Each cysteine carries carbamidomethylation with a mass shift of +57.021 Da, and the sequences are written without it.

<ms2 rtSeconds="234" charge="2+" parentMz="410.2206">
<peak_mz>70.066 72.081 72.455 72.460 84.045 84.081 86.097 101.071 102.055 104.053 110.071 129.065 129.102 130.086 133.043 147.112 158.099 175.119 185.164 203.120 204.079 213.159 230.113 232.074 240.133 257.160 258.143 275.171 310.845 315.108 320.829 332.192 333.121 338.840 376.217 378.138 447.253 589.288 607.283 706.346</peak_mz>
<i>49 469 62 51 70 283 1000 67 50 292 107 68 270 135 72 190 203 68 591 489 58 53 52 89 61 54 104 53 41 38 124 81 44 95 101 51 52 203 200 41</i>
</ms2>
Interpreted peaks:
ion	m/z
imm(V)	72.081
imm(Q-NH3)	84.045
imm(K-NH3)	84.081
imm(L/I)	86.097
imm(Q)	101.071
y1-H2O	129.102
y1-NH3	130.086
imm(C(cam))	133.043
y1	147.112
a2	185.164
internal-CA-CO	204.079
b2	213.159
internal-TQ	230.113
internal-CA	232.074
y2-H2O	257.160
y2-NH3	258.143
y2	275.171
internal-CAT-H2O	315.108
internal-CAT	333.121
y3	376.217
y4	447.253
y5	607.283
y6	706.346
Leading candidate: LVCATQK
Reliability: 99%
Modifications: only the fixed ones; Theoretical neutral mass: 818.4320 Da; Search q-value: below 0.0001; Observed mass: 818.427 Da; Order not fixed by the main ion series: none

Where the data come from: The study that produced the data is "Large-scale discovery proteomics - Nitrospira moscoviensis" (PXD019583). Sample origin: Nitrospira moscoviensis. The sample: run type: fraction series; strain: M-1; genome: NZ_CP011801.1; material: cells; medium: NOB mineral salts medium with nitrite; setting: membrane bioreactor, steady state; extract: soluble protein fraction, high pH reversed-phase fractionated; fraction: high pH fraction 8. The protease used was trypsin. Measured on Q Exactive.